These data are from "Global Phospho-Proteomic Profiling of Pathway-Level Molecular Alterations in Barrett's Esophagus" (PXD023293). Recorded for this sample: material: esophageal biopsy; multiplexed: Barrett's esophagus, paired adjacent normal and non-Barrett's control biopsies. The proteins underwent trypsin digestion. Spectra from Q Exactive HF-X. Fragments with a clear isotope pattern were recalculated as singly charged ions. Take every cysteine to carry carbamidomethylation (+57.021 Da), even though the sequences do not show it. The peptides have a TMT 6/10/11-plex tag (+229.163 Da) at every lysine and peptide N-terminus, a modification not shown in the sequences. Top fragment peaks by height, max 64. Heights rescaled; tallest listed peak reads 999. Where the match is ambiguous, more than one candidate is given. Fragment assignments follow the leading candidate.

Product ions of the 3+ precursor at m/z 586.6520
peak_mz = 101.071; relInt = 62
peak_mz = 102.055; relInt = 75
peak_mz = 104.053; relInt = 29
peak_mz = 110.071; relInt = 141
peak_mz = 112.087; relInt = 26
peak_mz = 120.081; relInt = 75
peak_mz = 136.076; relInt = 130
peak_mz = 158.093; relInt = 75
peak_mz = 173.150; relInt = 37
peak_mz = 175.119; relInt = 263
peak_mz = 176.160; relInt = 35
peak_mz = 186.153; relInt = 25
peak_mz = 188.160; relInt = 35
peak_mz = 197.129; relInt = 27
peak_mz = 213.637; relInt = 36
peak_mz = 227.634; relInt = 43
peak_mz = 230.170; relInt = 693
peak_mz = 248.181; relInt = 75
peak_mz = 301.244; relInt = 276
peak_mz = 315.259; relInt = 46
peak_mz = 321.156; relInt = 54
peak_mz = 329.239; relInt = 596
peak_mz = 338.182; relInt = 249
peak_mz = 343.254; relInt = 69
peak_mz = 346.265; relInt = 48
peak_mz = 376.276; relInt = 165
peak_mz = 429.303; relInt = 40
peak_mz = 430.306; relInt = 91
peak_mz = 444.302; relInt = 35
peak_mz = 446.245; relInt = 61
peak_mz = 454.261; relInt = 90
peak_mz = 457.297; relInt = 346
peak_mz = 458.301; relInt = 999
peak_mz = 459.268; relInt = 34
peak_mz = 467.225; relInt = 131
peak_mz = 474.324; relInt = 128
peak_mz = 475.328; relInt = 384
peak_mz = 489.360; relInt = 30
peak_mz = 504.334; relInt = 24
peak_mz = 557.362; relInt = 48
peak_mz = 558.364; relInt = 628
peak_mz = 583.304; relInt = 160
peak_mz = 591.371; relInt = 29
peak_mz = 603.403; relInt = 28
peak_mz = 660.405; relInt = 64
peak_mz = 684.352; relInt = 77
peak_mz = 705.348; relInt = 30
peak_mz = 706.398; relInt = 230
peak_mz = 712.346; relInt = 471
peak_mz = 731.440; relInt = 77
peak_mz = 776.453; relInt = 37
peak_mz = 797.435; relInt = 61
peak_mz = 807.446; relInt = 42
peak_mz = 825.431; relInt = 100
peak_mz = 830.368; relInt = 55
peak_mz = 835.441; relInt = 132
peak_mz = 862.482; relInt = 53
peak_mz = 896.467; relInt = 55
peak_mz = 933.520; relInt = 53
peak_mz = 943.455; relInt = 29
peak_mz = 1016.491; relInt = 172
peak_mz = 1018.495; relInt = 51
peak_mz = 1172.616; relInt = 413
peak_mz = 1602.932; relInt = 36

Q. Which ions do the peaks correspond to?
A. 230.170 whole tag; 712.346 b4; 175.119 y1; 583.304 b3; 110.071 immonium H; 825.431 b5; 454.261 b2; 731.440 y7; 684.352 a4; 158.093 y1-NH3; 102.055 immonium E; 660.405 y6; 797.435 a5; 896.467 b6; 933.520 y9; 862.482 y8; 227.634 b2 2+; 104.053 immonium M; 112.087 immonium R-NH3

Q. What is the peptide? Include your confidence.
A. SHEEIAMATVTALR - 0.99

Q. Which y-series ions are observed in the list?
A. y1, y6, y7, y8 and y9.

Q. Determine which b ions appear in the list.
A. b2, b3, b4, b5 and b6.

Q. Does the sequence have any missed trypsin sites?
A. Zero missed sites.

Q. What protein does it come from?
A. Fructose-bisphosphate aldolase A (ALDOA, P04075), residues 245 to 258.